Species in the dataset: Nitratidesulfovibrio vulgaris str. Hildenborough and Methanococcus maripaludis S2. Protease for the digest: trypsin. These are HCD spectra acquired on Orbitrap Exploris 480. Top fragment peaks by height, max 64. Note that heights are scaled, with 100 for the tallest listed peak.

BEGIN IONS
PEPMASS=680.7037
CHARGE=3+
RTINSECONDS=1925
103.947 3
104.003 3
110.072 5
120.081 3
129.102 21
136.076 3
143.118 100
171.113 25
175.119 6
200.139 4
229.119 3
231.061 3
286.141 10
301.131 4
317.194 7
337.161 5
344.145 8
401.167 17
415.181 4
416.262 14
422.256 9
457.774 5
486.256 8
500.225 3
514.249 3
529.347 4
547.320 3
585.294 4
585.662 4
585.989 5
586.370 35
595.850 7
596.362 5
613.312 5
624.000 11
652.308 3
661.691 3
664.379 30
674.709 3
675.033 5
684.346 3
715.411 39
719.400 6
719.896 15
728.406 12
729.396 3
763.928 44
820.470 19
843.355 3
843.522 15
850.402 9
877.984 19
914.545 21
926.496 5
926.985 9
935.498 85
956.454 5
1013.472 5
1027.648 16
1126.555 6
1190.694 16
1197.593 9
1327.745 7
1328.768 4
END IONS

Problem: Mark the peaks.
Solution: imm H 110.072, imm Y 136.076, a2 143.118, b2 171.113, y1 175.119, internal AK 200.139, internal ID 229.119, internal DD 231.061, b3 286.141, internal HY 301.131, y3 317.194, internal AQH 337.161, internal IDD 344.145, b4 401.167, internal DDLA 415.181, y4 416.262, y8^2+ 422.256, y9^2+ 457.774, a5 486.256, internal AQHY 500.225, b5 514.249, y5 529.347, b6 585.294, y16^3+ 585.662, y6 586.370, y11^2+ 595.850, y17^3+ 624.000, y18^3+ 661.691, y12^2+ 664.379, parent-NH3^3+ 675.033, y7 715.411, y13-H2O^2+ 719.400, y13-NH3^2+ 719.896, y13^2+ 728.406, y14^2+ 763.928, y15^2+ 820.470, b8 850.402, y16^2+ 877.984, y9 914.545, y17-H2O^2+ 926.496, y17-NH3^2+ 926.985, y17^2+ 935.498, b9 1013.472, b10 1126.555, y11 1190.694, b11 1197.593, y12 1327.745

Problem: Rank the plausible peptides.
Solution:
1) GIDDLAQHYLAKEGIVAAR, probability 0.99